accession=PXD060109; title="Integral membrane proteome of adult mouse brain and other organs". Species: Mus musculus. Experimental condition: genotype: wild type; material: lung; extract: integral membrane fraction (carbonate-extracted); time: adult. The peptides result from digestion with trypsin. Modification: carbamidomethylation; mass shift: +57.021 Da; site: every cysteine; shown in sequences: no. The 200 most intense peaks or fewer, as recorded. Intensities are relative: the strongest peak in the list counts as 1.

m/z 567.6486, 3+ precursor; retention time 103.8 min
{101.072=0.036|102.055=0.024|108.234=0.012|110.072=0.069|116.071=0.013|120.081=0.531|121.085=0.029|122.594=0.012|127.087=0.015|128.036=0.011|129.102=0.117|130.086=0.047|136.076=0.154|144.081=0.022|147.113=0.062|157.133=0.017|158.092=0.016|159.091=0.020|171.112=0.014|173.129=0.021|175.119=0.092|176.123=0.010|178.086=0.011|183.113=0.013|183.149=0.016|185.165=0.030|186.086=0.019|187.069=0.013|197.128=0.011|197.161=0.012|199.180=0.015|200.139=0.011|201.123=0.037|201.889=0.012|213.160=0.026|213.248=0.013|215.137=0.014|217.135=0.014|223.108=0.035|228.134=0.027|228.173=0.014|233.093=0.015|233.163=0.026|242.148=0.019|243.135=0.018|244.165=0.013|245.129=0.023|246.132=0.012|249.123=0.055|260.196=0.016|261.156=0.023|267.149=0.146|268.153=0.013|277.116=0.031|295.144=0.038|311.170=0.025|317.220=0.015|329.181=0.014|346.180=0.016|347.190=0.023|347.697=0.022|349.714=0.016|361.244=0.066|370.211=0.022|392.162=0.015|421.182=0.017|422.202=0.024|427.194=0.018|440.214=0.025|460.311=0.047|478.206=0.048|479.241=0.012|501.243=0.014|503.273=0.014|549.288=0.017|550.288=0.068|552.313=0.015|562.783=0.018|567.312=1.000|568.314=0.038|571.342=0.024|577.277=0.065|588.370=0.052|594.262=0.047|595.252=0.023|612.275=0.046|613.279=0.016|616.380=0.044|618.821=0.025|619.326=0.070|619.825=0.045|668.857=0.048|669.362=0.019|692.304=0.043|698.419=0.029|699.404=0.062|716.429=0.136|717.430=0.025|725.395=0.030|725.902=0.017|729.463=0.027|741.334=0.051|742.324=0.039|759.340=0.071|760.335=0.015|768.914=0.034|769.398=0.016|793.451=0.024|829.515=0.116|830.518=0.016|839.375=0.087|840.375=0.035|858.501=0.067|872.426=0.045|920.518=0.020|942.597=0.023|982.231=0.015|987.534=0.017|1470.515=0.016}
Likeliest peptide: GPSGQGQFLIQQVTLK, confident, 99%
Molecular formula: C76H125N21O23 | Bond coverage: 10 of 15 | Organism: Mus musculus | Measured neutral mass: 1699.924 Da
Fragment annotation: [(101.072, "Imm-Q"), (120.081, "Imm-F"), (121.085, "Imm-F 13C"), (127.087, "a2"), (129.102, "y1-H2O"), (130.086, "y1-NH3"), (147.113, "y1"), (260.196, "y2"), (311.170, "internal QVT-H2O"), (329.181, "internal QVT"), (349.714, "y6-H2O^2"), (361.244, "y3"), (427.194, "b5"), (460.311, "y4"), (571.342, "y5-NH3"), (588.370, "y5"), (594.262, "b7-H2O"), (595.252, "b7-NH3"), (612.275, "b7"), (613.279, "b7 13C"), (698.419, "y6-H2O"), (699.404, "y6-NH3"), (716.429, "y6"), (717.430, "y6 13C"), (741.334, "b8-H2O"), (759.340, "b8"), (829.515, "y7"), (830.518, "y7 13C"), (872.426, "b9"), (942.597, "y8")]